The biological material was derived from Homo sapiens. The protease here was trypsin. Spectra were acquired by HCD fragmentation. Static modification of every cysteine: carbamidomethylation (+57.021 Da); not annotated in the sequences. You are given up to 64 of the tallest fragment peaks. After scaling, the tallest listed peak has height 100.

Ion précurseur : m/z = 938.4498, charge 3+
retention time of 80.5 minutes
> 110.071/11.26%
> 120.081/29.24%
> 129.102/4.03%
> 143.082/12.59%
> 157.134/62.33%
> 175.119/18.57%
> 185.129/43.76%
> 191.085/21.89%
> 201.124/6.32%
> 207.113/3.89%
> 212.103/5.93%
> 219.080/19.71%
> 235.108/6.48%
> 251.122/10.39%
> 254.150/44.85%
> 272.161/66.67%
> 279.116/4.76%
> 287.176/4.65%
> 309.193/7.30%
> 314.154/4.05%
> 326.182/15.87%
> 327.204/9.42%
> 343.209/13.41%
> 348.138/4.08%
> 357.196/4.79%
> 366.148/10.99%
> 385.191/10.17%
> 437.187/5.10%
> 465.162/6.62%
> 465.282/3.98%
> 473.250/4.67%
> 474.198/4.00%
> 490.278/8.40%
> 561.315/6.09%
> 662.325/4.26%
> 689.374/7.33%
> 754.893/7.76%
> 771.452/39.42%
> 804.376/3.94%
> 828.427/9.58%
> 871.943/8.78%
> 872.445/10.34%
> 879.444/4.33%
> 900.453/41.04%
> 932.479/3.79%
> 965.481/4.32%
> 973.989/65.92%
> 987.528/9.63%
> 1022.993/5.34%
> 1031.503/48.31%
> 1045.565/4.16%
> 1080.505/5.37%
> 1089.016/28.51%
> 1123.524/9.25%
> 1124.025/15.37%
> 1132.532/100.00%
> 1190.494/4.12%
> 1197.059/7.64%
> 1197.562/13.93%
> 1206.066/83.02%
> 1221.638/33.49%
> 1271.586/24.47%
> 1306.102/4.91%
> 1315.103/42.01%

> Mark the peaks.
[(175.12, "y1 +R"), (343.21, "y3 +PA"), (490.28, "y4 +F"), (561.32, "y5 +A"), (771.45, "y7 +PL"), (987.53, "y9 +SE"), (1221.64, "y11 +PH"), (689.37, "y12^2 +R"), (754.89, "y13^2 +M"), (828.43, "y14^2 +F"), (871.94, "y15^2 +S"), (900.45, "y16^2 +G"), (973.99, "y17^2 +F"), (1031.50, "y18^2 +D"), (1089.02, "y19^2 +D"), (1132.53, "y20^2 +S"), (1206.07, "y21^2 +F"), (1271.59, "y22^2 +M"), (1315.10, "y23^2 +S"), (185.13, "b2 +AL"), (272.16, "b3 +S"), (326.18, "y3-NH3"), (473.25, "y4-NH3"), (965.48, "y17-NH3^2"), (1022.99, "y18-NH3^2"), (1080.51, "y19-NH3^2"), (1123.52, "y20-H2O^2"), (1124.03, "y20-NH3^2"), (1197.06, "y21-H2O^2"), (1197.56, "y21-NH3^2"), (1306.10, "y23-H2O^2"), (254.15, "b3-H2O"), (385.19, "b4-H2O"), (157.13, "a2"), (191.09, "int. SM-CO"), (201.12, "int. LS"), (207.11, "int. FS-CO"), (219.08, "int. SM"), (235.11, "int. FS"), (251.12, "int. MF-CO"), (279.12, "int. MF"), (348.14, "int. SMF-H2O"), (366.15, "int. SMF"), (465.16, "int. FSDD"), (110.07, "immonium H"), (120.08, "immonium F"), (872.45, "y15^2 iso1")]

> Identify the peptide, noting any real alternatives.
ALSMFSDDFGSFMRPHSEPLAFPAR - 0.99

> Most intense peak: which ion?
m/z 1132.532 is assigned as y20^2, that is, the last 20 residues (SDDFGSFMRPHSEPLAFPAR), charge 2+.